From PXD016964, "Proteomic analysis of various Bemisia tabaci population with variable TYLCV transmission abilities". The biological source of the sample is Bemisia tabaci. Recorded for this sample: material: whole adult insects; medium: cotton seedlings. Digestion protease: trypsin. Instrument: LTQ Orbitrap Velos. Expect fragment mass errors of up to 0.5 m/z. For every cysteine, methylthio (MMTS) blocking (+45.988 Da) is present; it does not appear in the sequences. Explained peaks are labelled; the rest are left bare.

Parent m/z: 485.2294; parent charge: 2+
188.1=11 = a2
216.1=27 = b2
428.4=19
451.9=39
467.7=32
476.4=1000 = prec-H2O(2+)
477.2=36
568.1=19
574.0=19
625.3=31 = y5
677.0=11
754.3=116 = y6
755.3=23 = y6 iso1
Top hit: NTEDSLYK (confidence 0.90)
Modified residues: none | Elemental formula: C41H64N10O17 | Mass error: -0.9 ppm | Explained intensity: 87% | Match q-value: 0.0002